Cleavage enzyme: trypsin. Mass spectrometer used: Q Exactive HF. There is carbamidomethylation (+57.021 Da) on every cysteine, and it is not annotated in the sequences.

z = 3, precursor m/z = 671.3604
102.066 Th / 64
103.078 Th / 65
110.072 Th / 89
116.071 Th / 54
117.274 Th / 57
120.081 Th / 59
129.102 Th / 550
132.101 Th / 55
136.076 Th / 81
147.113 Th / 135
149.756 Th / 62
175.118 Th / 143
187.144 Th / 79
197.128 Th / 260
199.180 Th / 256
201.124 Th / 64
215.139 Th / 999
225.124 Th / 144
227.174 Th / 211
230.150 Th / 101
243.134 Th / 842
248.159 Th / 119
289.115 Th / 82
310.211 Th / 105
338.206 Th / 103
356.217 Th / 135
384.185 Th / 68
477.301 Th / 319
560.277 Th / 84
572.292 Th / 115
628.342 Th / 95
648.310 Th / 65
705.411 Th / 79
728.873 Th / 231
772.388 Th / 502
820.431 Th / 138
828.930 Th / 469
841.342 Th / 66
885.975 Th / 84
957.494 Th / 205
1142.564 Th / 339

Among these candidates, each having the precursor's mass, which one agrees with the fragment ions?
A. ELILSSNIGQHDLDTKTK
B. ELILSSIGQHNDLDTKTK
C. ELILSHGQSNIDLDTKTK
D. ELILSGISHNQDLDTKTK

A: ELILSSNIGQHDLDTKTK.

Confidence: confident, 99%
Fragment matches: imm H 110.072, y2-NH3++ 116.071, y1-H2O+ 129.102, y1+ 147.113, internal LI-CO 199.180, internal LS 201.124, a2+ 215.139, b2-H2O+ 225.124, internal LI 227.174, y2-H2O+ 230.150, b2+ 243.134, y2+ 248.159, internal SSN 289.115, b3-H2O+ 338.206, b3+ 356.217, y4+ 477.301, y11++ 628.342, y6+ 705.411, y13++ 728.873, y14++ 772.388, y7+ 820.431, y15++ 828.930, y8+ 957.494, y10+ 1142.564